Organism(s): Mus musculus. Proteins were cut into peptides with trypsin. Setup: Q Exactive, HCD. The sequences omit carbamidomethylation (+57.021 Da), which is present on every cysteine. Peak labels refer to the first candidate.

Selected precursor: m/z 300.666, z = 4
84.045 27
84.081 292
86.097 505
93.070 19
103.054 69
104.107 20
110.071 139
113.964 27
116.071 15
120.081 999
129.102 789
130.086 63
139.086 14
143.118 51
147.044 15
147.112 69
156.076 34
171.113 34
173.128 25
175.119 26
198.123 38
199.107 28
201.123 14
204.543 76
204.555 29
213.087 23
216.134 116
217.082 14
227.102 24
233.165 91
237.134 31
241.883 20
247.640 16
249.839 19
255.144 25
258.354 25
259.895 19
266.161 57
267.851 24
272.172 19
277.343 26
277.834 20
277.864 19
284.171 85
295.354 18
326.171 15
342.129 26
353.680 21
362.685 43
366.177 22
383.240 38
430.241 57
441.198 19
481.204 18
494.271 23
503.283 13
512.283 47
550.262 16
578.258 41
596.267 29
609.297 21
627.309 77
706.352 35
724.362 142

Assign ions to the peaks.
147.11,y1
284.17,y2
383.24,y3
512.28,y4
627.31,y5
724.36,y6
362.69,y6^2
129.10,y1-H2O
130.09,y1-NH3
266.16,y2-H2O
494.27,y4-H2O
247.64,y4-H2O^2
609.30,y5-H2O
706.35,y6-H2O
353.68,y6-H2O^2
233.17,a2
173.13,internal IS-CO
198.12,internal SK-H2O
201.12,internal IS
213.09,internal PN(deam)
216.13,internal SK
237.13,internal VH
342.13,internal PN(deam)E
366.18,internal EVH
441.20,internal PN(deam)EV
481.20,internal N(deam)EVH
578.26,internal PN(deam)EVH
84.05,imm E-H2O
84.08,imm K-NH3
86.10,imm L/I
110.07,imm H
120.08,imm F

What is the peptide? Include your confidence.
FISKPN(deam)EVHK
Posterior probability: 0.99